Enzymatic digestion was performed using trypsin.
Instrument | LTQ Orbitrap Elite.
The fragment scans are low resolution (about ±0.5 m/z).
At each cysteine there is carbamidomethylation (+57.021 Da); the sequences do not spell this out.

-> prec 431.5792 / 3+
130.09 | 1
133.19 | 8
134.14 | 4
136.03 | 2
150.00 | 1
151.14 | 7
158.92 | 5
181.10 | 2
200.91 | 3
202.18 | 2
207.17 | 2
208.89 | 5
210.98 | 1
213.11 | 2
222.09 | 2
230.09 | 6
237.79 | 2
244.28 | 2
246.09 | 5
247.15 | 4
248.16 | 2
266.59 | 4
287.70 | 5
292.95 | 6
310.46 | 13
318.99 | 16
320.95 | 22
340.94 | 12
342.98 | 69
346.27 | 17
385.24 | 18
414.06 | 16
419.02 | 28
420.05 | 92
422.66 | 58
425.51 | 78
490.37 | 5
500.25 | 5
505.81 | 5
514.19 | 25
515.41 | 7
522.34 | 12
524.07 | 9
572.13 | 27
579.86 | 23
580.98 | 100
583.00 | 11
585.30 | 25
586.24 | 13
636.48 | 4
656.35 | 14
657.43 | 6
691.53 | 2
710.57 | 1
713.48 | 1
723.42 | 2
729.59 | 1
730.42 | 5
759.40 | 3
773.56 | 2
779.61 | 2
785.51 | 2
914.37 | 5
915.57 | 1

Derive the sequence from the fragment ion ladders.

Converting the precursor at m/z 431.5792 (3+) to neutral mass gives 1291.716 Da.

y ladder, read from the C-terminal end, beginning with water plus a proton (19.018):
y 151.14: +132.12 = a stretch that the mass alone does not identify
y 222.09: +70.95 = A
y 385.24: +163.15 = Y
y 514.19: +128.95 = E
y 585.30: +71.11 = A
y 656.35: +71.05 = A
y 785.51: +129.16 = E
y 914.37: +128.86 = E
Remaining mass between the last y ion and MH+: 378.35 = a stretch that the mass alone does not identify

Partial sequence: <gap 378.35>EEAAEYA<gap 132.12>.

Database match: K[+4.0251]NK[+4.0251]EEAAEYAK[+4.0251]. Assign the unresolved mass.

The gap of 378.35 is K[+4.0251]NK[+4.0251], calculated 378.283.
The gap of 132.12 is K[+4.0251], calculated 132.120.
The peptide's calculated mass is 1291.716 Da.

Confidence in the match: secure, 99%
Peak labels:
y1 +K[+4.0251] 151.14
y2 +A 222.09
y3 +Y 385.24
y4 +E 514.19
y5 +A 585.30
y6 +A 656.35
y7 +E 785.51
y8 +E 914.37
y9^2 +K[+4.0251] 524.07
y10^2 +N 580.98
b5^2 318.99
y1-H2O 133.19
b2-NH3 230.09
b4-H2O 490.37
b5-H2O^2 310.46
b10^2 or y10-H2O^2 572.13
p-H2O^3 425.51
Imm-Y 136.03
y5 isotope 586.24
y6 isotope 657.43